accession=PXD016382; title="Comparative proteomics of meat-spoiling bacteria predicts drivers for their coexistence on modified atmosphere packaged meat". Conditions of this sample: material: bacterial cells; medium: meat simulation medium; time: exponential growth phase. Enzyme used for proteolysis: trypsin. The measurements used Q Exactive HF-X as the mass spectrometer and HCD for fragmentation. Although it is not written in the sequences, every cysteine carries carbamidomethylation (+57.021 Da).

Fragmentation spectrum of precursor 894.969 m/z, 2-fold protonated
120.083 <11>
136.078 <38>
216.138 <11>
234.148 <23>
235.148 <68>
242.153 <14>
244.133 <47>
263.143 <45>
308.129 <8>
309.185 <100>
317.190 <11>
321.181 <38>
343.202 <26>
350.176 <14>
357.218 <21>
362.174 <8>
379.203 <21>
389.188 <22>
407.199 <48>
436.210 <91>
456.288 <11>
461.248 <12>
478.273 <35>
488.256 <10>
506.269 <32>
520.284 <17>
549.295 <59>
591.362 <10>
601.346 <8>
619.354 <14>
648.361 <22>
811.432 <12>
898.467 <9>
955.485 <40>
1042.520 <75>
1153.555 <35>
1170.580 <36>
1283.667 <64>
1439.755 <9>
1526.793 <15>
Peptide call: VYSGVLQSGSYVLN[Deamidated]SSK [99%]
Modifications: deamidation on N14
Chemical formula: C79H125N19O28
Theoretical neutral mass: 1787.8941 Da
From protein: Elongation factor G (fusA, A0A1D2JVD7)
Organism: Brochothrix thermosphacta
Observed mass: 1787.923 Da
Residues the ladder does not order: V1-Y2, S16-K17
Peak identities: 136.078 [immonium Y] | 216.138 [y2-H2O] | 234.148 [y2] | 235.148 [a2] | 242.153 [int(LQ)] | 244.133 [int(SGV)] | 263.143 [b2] | 308.129 [int(YSG)] | 321.181 [y3] | 350.176 [b3] | 357.218 [int(SGVL)] | 379.203 [a4] | 389.188 [b4-H2O] | 407.199 [b4] | 436.210 [y4] | 478.273 [a5] | 488.256 [b5-H2O] | 506.269 [b5] | 549.295 [y5] | 591.362 [a6] | 601.346 [b6-H2O] | 619.354 [b6] | 648.361 [y6] | 811.432 [y7] | 898.467 [y8] | 955.485 [y9] | 1042.520 [y10] | 1153.555 [y11-NH3] | 1170.580 [y11] | 1283.667 [y12] | 1439.755 [y14] | 1526.793 [y15]